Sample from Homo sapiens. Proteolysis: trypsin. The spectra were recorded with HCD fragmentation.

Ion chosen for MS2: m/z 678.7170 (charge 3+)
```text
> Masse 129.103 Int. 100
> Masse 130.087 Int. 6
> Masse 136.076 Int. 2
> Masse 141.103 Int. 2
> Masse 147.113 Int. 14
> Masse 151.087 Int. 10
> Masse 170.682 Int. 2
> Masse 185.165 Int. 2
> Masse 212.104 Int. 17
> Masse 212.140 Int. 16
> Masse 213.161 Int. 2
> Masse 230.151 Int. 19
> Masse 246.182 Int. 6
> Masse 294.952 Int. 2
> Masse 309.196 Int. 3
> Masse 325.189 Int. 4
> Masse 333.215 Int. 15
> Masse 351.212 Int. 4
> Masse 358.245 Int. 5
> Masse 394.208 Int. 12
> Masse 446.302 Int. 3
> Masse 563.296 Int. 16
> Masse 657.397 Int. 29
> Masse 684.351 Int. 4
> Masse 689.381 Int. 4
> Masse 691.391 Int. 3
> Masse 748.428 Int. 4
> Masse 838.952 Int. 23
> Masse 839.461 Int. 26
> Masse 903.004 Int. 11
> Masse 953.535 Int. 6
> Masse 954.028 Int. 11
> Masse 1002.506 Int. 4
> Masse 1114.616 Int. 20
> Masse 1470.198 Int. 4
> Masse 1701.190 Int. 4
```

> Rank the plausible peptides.
KTKPPRPDSPATTPNISVK
Certainty: 99%

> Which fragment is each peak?
y1-H2O	129.103
y6	657.397
y16^2+ M+1	839.461
y16^2+	838.952
y11	1114.616
b2	230.151
internal PN	212.104
internal PPRPD	563.296
b2-H2O	212.140
y3	333.215
y1	147.113
y17^2+	903.004
y18^2+ M+1	954.028
y1-NH3	130.087
y2	246.182
y18^2+	953.535
b3	358.245
internal PNI	325.189
b13^2+	689.381
y4	446.302

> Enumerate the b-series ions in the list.
b2, b3 and b13.

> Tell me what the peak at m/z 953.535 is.
m/z: 953.535 | Ion: y18^2+ | Description: the last 18 residues (TKPPRPDSPATTPNISVK), charge 2+

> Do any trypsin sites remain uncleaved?
The peptide has 1, after K1.

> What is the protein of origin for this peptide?
ETS-related transcription factor Elf-1 (ELF1, P32519), residues 179 to 197.